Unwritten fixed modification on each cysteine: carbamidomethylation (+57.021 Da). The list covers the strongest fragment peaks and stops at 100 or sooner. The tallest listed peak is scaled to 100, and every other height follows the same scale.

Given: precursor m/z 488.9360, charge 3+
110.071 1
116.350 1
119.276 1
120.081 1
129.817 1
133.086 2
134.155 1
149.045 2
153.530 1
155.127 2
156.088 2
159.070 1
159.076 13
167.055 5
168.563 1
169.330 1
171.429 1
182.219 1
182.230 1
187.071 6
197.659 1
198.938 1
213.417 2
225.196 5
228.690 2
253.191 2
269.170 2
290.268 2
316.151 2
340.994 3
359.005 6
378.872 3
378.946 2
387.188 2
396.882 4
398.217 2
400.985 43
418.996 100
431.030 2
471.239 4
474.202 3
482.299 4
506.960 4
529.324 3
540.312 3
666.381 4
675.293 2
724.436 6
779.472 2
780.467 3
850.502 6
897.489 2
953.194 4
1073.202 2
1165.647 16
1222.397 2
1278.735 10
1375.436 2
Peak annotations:
y1: 155.127
y2: 269.170
y4: 529.324
y5: 666.381
y6: 779.472
y7: 850.502
y8++: 482.299
y10: 1165.647
y11: 1278.735
b2: 187.071
b4: 387.188
a2: 159.076
internal LSD: 316.151
internal LHF: 398.217
Imm-H: 110.071
Imm-F: 120.081
ID: DALSDLALHFLNK[Label:13C(6)15N(2)], confident, 99%
Mods: a heavy SILAC label on K13; Chemical formula: C60[13C]6H105N15[15N]2O20; Monoisotopic mass: 1463.7864 Da; Precursor error: -0.1 ppm; Backbone bonds with an ion: 10 of 12; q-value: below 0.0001; Species: Homo sapiens; Neutral mass: 1463.786 Da; Order not fixed by the main ion series: D1-A2, F10-L11

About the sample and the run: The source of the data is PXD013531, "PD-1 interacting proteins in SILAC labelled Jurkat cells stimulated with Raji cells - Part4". The sample is from Homo sapiens. The sample: strain: Jurkat T cells with heavy-labelled Raji B cells; material: PD-1-OST affinity-purified complexes from cell lysate; extract: Strep-Tactin affinity purification. Proteins were cut into peptides with trypsin. These spectra were measured on Orbitrap Fusion Lumos. Note that fragments of known charge are reported as if singly charged.